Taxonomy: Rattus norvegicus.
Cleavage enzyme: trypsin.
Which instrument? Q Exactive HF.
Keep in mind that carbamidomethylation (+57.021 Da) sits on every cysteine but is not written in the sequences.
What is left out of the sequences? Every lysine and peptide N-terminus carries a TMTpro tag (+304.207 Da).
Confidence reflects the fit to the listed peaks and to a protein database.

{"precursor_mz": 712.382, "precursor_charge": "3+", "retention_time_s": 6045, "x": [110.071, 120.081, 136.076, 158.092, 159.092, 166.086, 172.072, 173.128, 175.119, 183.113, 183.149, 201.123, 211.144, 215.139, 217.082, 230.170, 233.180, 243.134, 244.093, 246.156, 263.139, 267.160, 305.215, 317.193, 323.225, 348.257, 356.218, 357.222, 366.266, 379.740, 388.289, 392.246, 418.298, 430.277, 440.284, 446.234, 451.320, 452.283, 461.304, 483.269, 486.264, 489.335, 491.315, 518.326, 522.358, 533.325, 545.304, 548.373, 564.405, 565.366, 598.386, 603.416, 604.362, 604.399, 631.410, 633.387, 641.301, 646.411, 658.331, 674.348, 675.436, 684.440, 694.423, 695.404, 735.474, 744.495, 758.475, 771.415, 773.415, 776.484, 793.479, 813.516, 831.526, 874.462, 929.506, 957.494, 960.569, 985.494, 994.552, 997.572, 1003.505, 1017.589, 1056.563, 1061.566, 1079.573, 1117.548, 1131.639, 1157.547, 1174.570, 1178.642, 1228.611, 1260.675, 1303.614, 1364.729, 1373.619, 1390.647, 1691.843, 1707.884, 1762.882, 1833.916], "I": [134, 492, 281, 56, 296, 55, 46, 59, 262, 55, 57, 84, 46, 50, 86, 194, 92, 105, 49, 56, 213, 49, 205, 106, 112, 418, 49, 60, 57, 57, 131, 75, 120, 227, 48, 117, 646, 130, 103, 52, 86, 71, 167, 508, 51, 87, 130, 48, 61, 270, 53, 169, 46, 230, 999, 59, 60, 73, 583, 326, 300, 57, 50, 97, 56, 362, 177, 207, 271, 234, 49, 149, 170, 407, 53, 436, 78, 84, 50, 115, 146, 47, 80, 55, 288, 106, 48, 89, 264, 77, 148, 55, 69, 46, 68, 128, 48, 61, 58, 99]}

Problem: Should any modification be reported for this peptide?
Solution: Negative.

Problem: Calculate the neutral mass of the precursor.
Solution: Take the m/z, subtract 1.00728, multiply what remains by 3, and you get 2134.124 Da.

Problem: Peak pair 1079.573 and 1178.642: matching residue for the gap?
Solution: The separation is 99.069, consistent with valine (V) at residue mass 99.068.

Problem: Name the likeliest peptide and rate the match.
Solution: SVIATMGDVWLPWAER - very high

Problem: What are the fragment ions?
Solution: 158.092 (y1-NH3), 159.092 (W immonium), 175.119 (y1), 305.215 (cleaved tag), 392.246 (b1), 491.315 (b2), 604.399 (b3), 641.301 (y5-NH3), 658.331 (y5), 675.436 (b4), 758.475 (b5-H2O), 771.415 (y6), 776.484 (b5), 957.494 (y7), 1056.563 (y8), 1061.566 (b8-H2O), 1079.573 (b8), 1178.642 (b9), 1228.611 (y10), 1364.729 (b10)
Likely interfering peptide: GVGIISEGNETVEDIAAR, 3+, precursor 712.05. Ions: 246.156 (y2), 317.193 (y3), 430.277 (y4), 461.304 (b2), 518.326 (b3), 545.304 (y5), 631.410 (b4), 674.348 (y6), 744.495 (b5), 773.415 (y7), 831.526 (b6), 874.462 (y8), 960.569 (b7), 1003.505 (y9), 1017.589 (b8), 1117.548 (y10), 1131.639 (b9), 1174.570 (y11), 1260.675 (b10), 1303.614 (y12), 1390.647 (y13)